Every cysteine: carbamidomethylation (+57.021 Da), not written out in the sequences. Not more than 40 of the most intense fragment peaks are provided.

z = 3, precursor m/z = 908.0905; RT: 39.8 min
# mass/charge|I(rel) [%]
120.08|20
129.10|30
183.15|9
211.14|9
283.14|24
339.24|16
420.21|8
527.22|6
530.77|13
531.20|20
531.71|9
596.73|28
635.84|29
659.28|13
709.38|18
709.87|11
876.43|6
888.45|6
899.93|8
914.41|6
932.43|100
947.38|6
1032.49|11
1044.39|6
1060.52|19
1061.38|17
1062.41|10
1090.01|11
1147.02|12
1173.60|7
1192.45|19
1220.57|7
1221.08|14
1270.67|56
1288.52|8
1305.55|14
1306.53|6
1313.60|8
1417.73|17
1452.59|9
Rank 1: PGQFNDCQNMLFPIKPGETQSGEK
P(correct): 0.99
Mods: only the fixed ones | Theoretical neutral mass: 2721.2527 Da | Error: -1.1 ppm | Intensity explained: 81% | Backbone bonds with an ion: 12 of 23 | Precursor neutral mass: 2721.250 Da | Order not fixed by the main ion series: P1-Q3, C7-Q8, N9-M10, P16-Q20, S21-K24
Ions assigned: imm. F at 120.08, y1-18 at 129.10, PI-28 internal at 183.15, PI internal at 211.14, b3 at 283.14, PIK internal at 339.24, y4 at 420.21, b5-17 at 527.22, y10^2 at 530.77, y12^2 at 635.84, b6 at 659.28, y13^2 at 709.38, y16^2 at 888.45, y9-18 at 914.41, y9 at 932.43, b8 at 947.38, y18^2 at 1032.49, b9-17 at 1044.39, y10 at 1060.52, y19^2 at 1090.01, y20^2 at 1147.02, y11 at 1173.60, b10 at 1192.45, y21^2 at 1220.57, y21^2 iso1 at 1221.08, y12 at 1270.67, b11-17 at 1288.52, b11 at 1305.55, y13 at 1417.73, b12 at 1452.59

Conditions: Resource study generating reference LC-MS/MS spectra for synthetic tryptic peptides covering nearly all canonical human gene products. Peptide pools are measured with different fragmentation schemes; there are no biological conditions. Recorded for this sample: run type: standard. These are HCD spectra. Material: synthetic peptides.